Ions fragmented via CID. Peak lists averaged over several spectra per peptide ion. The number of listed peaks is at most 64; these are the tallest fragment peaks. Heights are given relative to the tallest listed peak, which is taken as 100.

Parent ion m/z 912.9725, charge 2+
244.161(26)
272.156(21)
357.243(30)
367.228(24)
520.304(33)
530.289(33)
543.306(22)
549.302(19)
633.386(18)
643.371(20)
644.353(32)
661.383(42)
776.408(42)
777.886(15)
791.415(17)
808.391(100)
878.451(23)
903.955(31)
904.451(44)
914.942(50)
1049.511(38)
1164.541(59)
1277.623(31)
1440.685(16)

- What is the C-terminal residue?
  The residue is lysine (K).

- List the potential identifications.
  1. LGTLYLDGNSFTGEIPK: confident, 99%

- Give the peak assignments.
  y2 (244.161) | b3 (272.156) | y3 (357.243) | b4-H2O (367.228) | b5-H2O (530.289) | y5 (543.306) | a6 (633.386) | b6-H2O (643.371) | y6 (644.353) | b6 (661.383) | b7 (776.408) | y7 (791.415) | y8 (878.451) | p-H2O++ (903.955) | p-NH3++ (904.451) | y10 (1049.511) | y11 (1164.541) | y12 (1277.623) | y13 (1440.685)

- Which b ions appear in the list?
  b3, b6 and b7.

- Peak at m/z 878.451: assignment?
  Peak m/z 878.451 -> y8: the last 8 residues (SFTGEIPK), charge 1+.

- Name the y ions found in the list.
  y2, y3, y5, y6, y7, y8, y10, y11, y12 and y13.